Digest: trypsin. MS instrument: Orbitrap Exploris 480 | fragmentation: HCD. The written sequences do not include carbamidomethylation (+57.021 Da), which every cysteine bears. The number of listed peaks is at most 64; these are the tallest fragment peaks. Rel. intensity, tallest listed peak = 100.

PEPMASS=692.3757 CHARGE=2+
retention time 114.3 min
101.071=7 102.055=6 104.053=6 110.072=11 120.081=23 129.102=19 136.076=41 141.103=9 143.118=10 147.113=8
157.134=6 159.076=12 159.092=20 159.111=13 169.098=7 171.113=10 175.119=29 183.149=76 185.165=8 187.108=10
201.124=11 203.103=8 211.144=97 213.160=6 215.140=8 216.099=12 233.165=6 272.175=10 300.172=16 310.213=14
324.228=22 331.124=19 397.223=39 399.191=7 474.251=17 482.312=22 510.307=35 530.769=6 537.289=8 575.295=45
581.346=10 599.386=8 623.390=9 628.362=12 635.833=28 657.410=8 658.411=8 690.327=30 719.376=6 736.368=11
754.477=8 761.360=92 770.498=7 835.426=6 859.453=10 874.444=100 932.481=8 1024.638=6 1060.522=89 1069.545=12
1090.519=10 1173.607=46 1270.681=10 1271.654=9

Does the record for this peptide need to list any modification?
No modification to report.

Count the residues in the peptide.
The peptide is 12 residues long.

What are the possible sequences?
#1 IPLWLADTPMAR	99%

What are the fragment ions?
874.444 [y8] | 211.144 [b2] | 761.360 [y7] | 1060.522 [y9] | 183.149 [a2] | 1173.607 [y10] | 575.295 [y5] | 397.223 [int PLW] | 510.307 [b4] | 690.327 [y6] | 175.119 [y1] | 635.833 [y11^2+] | 324.228 [b3] | 482.312 [a4] | 159.092 [immonium W] | 474.251 [y4] | 300.172 [int LW] | 581.346 [int PLWLA] | 272.175 [int LW-28] | 623.390 [b5] | 104.053 [immonium M] | 530.769 [y9^2+]

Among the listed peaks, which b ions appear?
b2, b3, b4 and b5.